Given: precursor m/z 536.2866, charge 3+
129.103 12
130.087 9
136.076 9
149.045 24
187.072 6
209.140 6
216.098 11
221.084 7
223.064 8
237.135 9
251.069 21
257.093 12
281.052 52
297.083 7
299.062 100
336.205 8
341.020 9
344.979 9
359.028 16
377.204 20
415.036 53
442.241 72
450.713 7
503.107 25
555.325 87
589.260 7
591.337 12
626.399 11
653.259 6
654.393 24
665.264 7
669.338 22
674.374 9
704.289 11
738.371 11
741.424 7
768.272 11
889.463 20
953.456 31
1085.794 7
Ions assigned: y3 = 377.204; y5 = 591.337; y6 = 738.371; y8 = 953.456; b4 = 442.241; b5 = 555.325; b6 = 654.393; b7 = 741.424; y1-H2O = 129.103; y1-NH3 = 130.087; y4-NH3++ = 237.135; y6-CH4SO = 674.374; y8-CH4SO = 889.463; a6 = 626.399
Best candidate: RAVDIVSQM[+15.9949]TLTEK
Confidence: 99%
Next best: none close
Calculated monoisotopic mass: 1605.8396 Da
Intensity explained: 42%
Backbone bonds with an ion: 7 of 13
Organism: Aspergillus oryzae
Observed mass: 1605.838 Da
Order not shown by the fragments: R1-D4, T10-L11, T12-K14

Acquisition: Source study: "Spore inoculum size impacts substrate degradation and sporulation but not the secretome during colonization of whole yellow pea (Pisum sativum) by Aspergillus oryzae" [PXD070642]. Species in the dataset: Lathyrus oleraceus and Aspergillus oryzae RIB40. Conditions of this sample: material: aqueous extract of colonized pea; time: 7 days; medium: whole yellow pea (solid-state fermentation). Cleaved with trypsin. These spectra were measured on Orbitrap Exploris 480.